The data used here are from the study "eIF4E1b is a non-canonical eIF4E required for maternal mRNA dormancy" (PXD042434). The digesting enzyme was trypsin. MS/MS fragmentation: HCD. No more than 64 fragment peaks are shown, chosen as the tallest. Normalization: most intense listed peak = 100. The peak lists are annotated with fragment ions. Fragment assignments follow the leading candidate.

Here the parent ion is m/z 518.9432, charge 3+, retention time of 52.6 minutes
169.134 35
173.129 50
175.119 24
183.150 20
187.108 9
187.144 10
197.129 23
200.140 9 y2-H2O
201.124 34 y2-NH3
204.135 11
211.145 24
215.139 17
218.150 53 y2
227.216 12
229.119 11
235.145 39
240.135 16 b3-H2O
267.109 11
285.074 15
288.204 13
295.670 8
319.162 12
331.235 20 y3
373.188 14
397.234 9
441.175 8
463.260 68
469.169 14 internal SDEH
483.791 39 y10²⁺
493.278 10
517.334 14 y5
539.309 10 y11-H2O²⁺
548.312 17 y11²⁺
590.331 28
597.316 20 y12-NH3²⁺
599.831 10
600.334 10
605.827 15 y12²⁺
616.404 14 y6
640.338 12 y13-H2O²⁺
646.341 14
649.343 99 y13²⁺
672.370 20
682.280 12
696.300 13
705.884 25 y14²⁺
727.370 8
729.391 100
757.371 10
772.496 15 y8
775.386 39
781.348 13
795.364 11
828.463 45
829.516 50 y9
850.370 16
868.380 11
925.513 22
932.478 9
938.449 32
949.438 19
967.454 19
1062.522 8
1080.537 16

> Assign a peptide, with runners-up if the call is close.
GSLSDEHGGVVSVLAK
Reliability: confident
Probable second peptide in the scan: IPVGPETLGR, 2+, precursor 519.80. Ions: 175.119: y1 | 211.145: b2 | 672.370: y6 | 729.391: y7 | 828.463: y8 | 925.513: y9